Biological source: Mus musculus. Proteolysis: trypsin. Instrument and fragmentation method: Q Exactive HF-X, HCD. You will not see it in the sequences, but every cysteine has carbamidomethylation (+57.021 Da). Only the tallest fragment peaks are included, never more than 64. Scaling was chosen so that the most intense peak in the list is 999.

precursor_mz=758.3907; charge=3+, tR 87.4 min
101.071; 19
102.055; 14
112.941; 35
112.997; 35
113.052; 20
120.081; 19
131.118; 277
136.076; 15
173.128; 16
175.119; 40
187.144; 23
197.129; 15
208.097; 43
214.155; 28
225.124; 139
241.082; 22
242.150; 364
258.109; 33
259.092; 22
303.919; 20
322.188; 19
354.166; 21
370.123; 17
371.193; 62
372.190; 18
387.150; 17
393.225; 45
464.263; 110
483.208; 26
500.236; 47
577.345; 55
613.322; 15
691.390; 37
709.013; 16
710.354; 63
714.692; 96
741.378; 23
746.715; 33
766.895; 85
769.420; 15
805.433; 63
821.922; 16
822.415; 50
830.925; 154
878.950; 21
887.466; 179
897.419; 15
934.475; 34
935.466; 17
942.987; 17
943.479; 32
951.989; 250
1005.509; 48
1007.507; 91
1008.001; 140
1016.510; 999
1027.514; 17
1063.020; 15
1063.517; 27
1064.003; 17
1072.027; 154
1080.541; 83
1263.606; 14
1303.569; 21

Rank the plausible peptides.
LQEEIQLREEAENNLAAFR, probability 0.99

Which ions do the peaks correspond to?
175.12 -> y1+, 322.19 -> y2+, 393.23 -> y3+, 464.26 -> y4+, 577.35 -> y5+, 691.39 -> y6+, 805.43 -> y7+, 934.48 -> y8+, 1005.51 -> y9+, 1263.61 -> y11+, 710.35 -> y12++, 766.90 -> y13++, 830.93 -> y14++, 887.47 -> y15++, 951.99 -> y16++, 1016.51 -> y17++, 1080.54 -> y18++, 242.15 -> b2+, 371.19 -> b3+, 500.24 -> b4+, 613.32 -> b5+, 741.38 -> b6+, 821.92 -> y14-H2O++, 822.42 -> y14-NH3++, 878.95 -> y15-NH3++, 942.99 -> y16-H2O++, 943.48 -> y16-NH3++, 1007.51 -> y17-H2O++, 1008.00 -> y17-NH3++, 1072.03 -> y18-NH3++, 225.12 -> b2-NH3+, 354.17 -> b3-NH3+, 483.21 -> b4-NH3+, 214.16 -> a2+, 241.08 -> internal-EE-H2O, 258.11 -> internal-QE, 259.09 -> internal-EE, 387.15 -> internal-QEE, 101.07 -> imm. Q, 102.06 -> imm. E, 120.08 -> imm. F

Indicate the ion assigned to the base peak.
m/z 1016.510 is labelled y17++, which refers to the last 17 residues (EEIQLREEAENNLAAFR), charge 2+.

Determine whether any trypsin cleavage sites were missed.
After R8; 1 in total.

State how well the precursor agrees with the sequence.
That is an error of +2.4 ppm, since the calculated m/z is 758.3889.

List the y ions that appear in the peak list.
y1, y2, y3, y4, y5, y6, y7, y8, y9, y11, y12, y13, y14, y15, y16, y17 and y18.